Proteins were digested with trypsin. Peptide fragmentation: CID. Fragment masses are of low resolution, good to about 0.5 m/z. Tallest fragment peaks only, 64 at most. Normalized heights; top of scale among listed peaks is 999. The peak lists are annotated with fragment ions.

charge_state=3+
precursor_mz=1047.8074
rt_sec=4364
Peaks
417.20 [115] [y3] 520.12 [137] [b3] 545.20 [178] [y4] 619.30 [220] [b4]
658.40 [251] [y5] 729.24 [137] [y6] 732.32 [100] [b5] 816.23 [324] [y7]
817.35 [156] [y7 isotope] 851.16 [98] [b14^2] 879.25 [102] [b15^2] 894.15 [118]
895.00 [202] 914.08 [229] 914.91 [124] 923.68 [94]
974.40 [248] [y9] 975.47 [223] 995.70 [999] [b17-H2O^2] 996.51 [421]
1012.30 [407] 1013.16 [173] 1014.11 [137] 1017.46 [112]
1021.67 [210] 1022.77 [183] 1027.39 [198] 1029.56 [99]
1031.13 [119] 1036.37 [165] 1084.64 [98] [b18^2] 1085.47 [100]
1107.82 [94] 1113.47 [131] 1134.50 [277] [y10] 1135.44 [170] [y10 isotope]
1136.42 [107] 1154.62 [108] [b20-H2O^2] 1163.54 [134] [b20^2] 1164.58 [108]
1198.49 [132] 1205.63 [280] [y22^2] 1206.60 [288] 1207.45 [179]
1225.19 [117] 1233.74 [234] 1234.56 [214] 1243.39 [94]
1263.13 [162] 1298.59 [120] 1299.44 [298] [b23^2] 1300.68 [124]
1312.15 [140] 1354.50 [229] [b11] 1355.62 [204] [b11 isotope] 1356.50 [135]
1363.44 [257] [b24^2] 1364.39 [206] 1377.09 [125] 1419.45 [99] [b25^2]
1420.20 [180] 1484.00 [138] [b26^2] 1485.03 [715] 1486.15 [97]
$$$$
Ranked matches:
1. [Carbamidomethyl]-FWEVIGEEHGIDC[Carbamidomethyl]AGSYC[Carbamidomethyl]GTSALQLER (moderate)
Neutral mass: 3140.400 Da